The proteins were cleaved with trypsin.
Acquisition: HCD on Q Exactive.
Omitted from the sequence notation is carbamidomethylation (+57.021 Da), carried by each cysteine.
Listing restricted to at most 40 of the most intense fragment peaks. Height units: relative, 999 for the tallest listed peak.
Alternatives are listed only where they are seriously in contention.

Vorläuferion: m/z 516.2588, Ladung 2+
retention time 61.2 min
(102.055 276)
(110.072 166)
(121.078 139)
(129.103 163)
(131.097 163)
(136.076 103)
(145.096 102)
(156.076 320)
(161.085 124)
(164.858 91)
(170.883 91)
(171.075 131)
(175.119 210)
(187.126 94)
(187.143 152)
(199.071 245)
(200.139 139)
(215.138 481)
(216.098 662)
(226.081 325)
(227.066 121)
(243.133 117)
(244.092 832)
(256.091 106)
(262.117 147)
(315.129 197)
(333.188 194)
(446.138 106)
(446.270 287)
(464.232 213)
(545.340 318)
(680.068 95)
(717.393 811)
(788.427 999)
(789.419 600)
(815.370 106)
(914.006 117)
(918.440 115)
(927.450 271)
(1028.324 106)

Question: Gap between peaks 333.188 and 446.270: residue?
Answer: Gap 113.082: leucine or isoleucine (L/I), residue mass 113.084.

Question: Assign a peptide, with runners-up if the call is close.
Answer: NEAGDVIGTR (firm)

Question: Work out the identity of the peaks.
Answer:
788.427	y8
244.092	b2
717.393	y7
216.098	a2
226.081	b2-H2O
545.340	y5
446.270	y4
102.055	immonium E
175.119	y1
315.129	b3
333.188	y3
227.066	b2-NH3